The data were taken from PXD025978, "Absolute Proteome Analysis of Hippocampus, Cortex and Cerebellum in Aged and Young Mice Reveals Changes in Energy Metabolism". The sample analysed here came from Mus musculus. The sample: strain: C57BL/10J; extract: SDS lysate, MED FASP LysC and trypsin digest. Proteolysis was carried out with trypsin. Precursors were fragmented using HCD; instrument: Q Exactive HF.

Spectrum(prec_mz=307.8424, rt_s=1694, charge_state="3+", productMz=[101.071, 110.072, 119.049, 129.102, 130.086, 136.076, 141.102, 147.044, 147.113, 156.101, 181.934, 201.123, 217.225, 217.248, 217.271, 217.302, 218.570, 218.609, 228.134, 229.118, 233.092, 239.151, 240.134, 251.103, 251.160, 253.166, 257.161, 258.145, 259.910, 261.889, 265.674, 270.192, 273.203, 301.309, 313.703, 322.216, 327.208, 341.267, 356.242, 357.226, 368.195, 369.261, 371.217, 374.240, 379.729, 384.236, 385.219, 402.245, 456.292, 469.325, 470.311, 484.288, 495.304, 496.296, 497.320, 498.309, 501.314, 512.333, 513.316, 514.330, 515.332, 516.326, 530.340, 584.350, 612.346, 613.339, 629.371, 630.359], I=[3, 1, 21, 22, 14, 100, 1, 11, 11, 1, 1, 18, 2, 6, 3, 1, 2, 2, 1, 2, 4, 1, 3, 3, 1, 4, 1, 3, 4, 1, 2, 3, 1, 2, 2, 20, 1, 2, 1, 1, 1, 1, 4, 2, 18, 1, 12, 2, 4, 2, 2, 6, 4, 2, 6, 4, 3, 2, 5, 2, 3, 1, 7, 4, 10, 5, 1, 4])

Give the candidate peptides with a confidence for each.
1) YDIRVQK [0.99]

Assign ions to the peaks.
147.113,y1
374.240,y3
530.340,y4
265.674,y4++
322.216,y5++
379.729,y6++
129.102,y1-H2O
130.086,y1-NH3
258.145,y2-NH3
512.333,y4-H2O
513.316,y4-NH3
257.161,y4-NH3++
313.703,y5-NH3++
371.217,y6-NH3++
251.103,a2
201.123,DI-CO internal
228.134,VQ internal
229.118,DI internal
270.192,IR internal
369.261,IRV internal
384.236,RVQ internal
385.219,DIR internal
484.288,DIRV internal
497.320,IRVQ internal
101.071,Q immonium
136.076,Y immonium

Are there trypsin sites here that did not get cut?
Missed after R4; count 1.

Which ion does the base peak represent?
You are looking at Y immonium at m/z 136.076, which corresponds to the immonium ion of tyrosine.

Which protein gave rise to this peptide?
Synapsin-2 (Syn2, Q64332), residues 313 to 319.